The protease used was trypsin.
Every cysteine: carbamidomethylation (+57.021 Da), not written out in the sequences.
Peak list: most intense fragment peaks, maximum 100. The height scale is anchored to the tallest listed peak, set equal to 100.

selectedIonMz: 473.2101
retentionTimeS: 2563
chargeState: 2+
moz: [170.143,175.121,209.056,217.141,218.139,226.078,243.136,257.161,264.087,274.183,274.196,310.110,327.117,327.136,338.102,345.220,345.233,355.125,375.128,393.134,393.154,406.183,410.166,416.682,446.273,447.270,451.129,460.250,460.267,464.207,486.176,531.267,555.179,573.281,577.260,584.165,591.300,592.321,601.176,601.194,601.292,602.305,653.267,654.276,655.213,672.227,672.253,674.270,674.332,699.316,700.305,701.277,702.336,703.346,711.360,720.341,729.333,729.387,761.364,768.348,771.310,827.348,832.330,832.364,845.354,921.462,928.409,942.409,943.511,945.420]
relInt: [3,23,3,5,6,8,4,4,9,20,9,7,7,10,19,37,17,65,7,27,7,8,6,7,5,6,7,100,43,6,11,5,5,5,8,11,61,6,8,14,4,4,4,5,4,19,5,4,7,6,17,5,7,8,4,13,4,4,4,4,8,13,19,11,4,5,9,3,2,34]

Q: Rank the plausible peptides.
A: [-17.0265]-QNEMDAVR, 99%

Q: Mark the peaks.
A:
ion	m/z
y4	460.250
b3	355.125
y5	591.300
y3	345.220
y1	175.121
y2	274.183
b3-NH3	338.102
b6	672.227
b5	601.194
y6	720.341
b5-NH3	584.165
a3	327.136
b7	771.310
b2	226.078
y6-H2O	702.336
precursor-H2O(2+)	464.207
y5-H2O	573.281
y2-NH3	257.161
b6-NH3	655.213
b2-NH3	209.056

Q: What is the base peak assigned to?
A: m/z 460.250 is due to y4, that is, the last 4 residues (DAVR), charge 1+.

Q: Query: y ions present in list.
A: y1, y2, y3, y4, y5 and y6.

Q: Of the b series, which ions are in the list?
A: b2, b3, b5, b6 and b7.

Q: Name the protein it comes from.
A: Charged multivesicular body protein 2a (D915_004510, A0A4E0RB70), residues 53 to 60.